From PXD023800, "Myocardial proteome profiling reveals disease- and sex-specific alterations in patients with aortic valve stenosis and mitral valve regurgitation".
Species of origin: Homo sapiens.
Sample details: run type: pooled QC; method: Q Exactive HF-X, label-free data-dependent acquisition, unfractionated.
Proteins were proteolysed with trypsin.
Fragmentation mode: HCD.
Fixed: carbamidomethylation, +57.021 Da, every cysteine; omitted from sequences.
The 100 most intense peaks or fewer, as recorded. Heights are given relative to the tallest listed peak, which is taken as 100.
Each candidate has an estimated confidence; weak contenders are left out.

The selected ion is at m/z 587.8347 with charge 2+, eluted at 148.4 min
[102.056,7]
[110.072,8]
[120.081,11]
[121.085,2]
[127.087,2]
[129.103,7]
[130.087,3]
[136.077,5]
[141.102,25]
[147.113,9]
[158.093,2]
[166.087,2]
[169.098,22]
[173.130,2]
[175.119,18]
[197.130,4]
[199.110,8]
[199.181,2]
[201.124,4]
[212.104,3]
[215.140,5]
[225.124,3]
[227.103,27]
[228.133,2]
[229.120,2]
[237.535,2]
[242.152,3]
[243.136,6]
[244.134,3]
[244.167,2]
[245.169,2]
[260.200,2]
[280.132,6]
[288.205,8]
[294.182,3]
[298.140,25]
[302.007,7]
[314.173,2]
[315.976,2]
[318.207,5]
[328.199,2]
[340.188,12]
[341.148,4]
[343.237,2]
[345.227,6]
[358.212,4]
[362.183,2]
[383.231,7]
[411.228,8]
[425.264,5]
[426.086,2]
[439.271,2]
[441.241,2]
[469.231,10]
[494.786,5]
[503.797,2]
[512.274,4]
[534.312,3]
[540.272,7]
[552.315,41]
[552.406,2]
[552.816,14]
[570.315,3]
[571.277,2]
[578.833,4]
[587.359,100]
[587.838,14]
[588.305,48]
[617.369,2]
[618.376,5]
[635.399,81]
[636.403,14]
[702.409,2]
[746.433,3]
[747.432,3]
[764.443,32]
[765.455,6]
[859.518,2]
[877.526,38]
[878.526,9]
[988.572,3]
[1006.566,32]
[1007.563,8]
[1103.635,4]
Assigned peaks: 175.119 y1 +R, 288.205 y2 +L, 425.264 y3 +H, 635.399 y5 +PL, 318.207 y5(2+), 764.443 y6 +E, 877.526 y7 +L, 439.271 y7(2+), 1006.566 y8 +E, 503.797 y8(2+), 1103.635 y9 +P, 552.315 y9(2+), 169.098 b2 +AP, 298.140 b3 +E, 411.228 b4 +L, 540.272 b5 +E, 158.093 y1-NH3, 618.376 y5-NH3, 746.433 y6-H2O, 859.518 y7-H2O, 988.572 y8-H2O, 494.786 y8-H2O(2+), 280.132 b3-H2O, 141.102 a2, 383.231 a4, 512.274 a5, 578.833 prec-H2O(2+), 587.838 prec(2+), 199.110 int PE-CO, 215.140 int EL-CO, 225.124 int EL-H2O, 227.103 int PE, 243.136 int EL, 340.188 int PEL, 469.231 int PELE, 102.056 E immonium, 110.072 H immonium, 552.816 y9(2+) isotope, 636.403 y5 isotope, 747.432 y6-H2O isotope, 878.526 y7 isotope, 1007.563 y8 isotope
Possible sequences: {"APELEPLHLR": 0.99}
Elemental formula: C53H87N15O15; Intensity explained: 66%; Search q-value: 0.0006; Neutral mass: 1173.655 Da; Specificity: one end was not made by the enzyme; Residues whose order the peaks leave open: P6-L7